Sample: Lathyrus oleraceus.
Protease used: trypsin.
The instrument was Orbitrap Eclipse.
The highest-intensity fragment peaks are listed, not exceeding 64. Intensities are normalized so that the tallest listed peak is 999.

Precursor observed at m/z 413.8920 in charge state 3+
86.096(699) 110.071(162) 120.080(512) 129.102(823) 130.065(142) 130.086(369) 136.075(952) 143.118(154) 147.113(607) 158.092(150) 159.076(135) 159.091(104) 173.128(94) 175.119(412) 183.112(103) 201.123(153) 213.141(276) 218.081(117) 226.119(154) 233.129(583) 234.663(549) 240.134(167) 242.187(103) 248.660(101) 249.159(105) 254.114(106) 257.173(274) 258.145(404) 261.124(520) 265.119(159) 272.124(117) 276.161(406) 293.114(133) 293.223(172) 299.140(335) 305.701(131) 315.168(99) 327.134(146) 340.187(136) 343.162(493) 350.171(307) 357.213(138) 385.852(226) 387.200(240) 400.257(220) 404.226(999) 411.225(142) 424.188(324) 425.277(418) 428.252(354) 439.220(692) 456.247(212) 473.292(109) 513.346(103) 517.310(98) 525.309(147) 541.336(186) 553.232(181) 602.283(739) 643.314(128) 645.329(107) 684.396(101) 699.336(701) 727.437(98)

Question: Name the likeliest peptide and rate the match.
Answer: LKDALPYYEK
Certainty: high, 99%
Lower-ranked matches: none close

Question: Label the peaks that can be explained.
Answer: 86.096 (Imm-L/I) | 129.102 (y1-H2O) | 130.086 (y1-NH3) | 136.075 (Imm-Y) | 147.113 (y1) | 242.187 (b2) | 258.145 (y2-H2O) | 315.168 (KDA internal) | 340.187 (b3-NH3) | 350.171 (y5(2+)) | 357.213 (b3) | 400.257 (a4) | 411.225 (b4-NH3) | 424.188 (PYY internal) | 428.252 (b4) | 439.220 (y3) | 541.336 (b5) | 553.232 (PYYE internal) | 602.283 (y4) | 699.336 (y5)